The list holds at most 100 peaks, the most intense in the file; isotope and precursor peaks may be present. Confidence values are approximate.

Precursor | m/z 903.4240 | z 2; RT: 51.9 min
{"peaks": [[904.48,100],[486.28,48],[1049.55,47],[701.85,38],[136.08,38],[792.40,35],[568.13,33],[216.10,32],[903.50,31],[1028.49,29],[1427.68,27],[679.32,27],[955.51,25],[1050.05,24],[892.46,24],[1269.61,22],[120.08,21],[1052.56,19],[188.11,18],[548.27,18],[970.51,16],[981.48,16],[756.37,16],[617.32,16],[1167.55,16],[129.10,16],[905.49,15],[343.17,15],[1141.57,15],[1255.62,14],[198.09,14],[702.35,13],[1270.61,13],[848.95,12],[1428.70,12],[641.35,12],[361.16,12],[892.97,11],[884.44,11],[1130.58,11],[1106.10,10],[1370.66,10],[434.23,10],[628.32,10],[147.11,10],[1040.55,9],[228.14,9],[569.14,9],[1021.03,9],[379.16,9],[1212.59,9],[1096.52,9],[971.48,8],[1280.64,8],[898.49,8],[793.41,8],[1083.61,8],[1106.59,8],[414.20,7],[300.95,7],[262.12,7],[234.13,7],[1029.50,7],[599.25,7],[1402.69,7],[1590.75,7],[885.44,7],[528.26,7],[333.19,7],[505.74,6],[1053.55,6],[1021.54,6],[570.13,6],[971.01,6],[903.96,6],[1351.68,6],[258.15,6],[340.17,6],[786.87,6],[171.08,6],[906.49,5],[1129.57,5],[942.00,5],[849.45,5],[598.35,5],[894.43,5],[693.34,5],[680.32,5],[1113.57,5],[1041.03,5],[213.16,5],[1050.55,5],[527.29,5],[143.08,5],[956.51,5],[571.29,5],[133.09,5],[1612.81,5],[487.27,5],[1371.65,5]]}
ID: NTYGTGC(cam)FILMNTGEK (prob. 0.99)
Mods: carbamidomethylation on C7; Chemical formula: C77H120N20O26S2; Monoisotopic mass: 1804.8124 Da; Precursor error: +11.6 ppm; Explained intensity: 31%; Backbone bonds with an ion: 12 of 15; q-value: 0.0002; Organism: Carnobacterium maltaromaticum; Measured neutral mass: 1804.833 Da; Order taken from the database: N1-T2, F8-I9, G14-E15
Peaks accounted for: 147.11 -> y1, 333.19 -> y3, 434.23 -> y4, 548.27 -> y5, 679.32 -> y6, 792.40 -> y7, 1052.56 -> y9, 1212.59 -> y10, 1269.61 -> y11, 1370.66 -> y12, 1427.68 -> y13, 1590.75 -> y14, 216.10 -> b2, 379.16 -> b3, 129.10 -> y1-H2O, 258.15 -> y2-H2O, 786.87 -> y14-H2O 2+, 198.09 -> b2-H2O, 361.16 -> b3-H2O, 188.11 -> a2, 120.08 -> imm(F), 136.08 -> imm(Y), 680.32 -> y6 M+1, 793.41 -> y7 M+1, 1053.55 -> y9 M+1, 1270.61 -> y11 M+1, 1371.65 -> y12 M+1
Likely interfering peptide: RNEELDQSGINFIGTGVSGGEEGALKGPAIMPGGQK/4 at m/z 904.22, with 486.28 -> y5, 617.32 -> y6, 898.49 -> y9, 955.51 -> y10, 1083.61 -> y11

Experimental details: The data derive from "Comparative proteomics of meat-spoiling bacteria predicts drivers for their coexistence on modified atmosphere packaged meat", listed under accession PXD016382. The sample: material: bacterial cells; medium: meat simulation medium; time: exponential growth phase. For digestion, trypsin was used. Spectra were recorded on Q Exactive HF-X using HCD fragmentation.